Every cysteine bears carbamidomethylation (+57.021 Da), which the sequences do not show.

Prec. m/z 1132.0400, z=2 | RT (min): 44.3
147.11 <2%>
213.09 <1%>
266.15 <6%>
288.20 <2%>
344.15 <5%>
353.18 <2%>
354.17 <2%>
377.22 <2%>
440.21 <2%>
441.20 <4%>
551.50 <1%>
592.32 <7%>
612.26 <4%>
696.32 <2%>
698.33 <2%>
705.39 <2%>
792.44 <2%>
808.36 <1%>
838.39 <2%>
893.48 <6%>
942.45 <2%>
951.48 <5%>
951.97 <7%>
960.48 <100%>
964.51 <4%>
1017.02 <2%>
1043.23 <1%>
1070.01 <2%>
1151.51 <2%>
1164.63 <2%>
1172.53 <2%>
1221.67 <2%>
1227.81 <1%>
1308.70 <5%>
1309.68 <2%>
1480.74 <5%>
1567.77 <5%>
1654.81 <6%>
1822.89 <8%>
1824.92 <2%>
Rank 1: DDLPPASSGDSGSLATSISQMVK [99%]
Molecular formula: C93H155N25O38S | Share of listed intensity explained: 86% | Bonds covered: 16 of 22 | From protein: Integrin-linked kinase-associated serine/threonine phosphatase 2C (ILKAP, Q9H0C8) | Measured neutral mass: 2262.065 Da
Fragment matches:
ion	m/z
y20++	960.48
y19	1822.89
y20-NH3++	951.97
y5	592.32
internal PPA	266.15
y17	1654.81
y8	893.48
b3	344.15
y13	1308.70
y16	1567.77
y15	1480.74
y20-H2O++	951.48
y9	964.51
b4	441.20
y11	1164.63
y3	377.22
y1	147.11
y12	1221.67
y7	792.44
b7	696.32
internal PPASS	440.21
internal PPAS	353.18
y21++	1017.02
y6	705.39

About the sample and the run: The sample was taken from Homo sapiens. Fragmentation = HCD.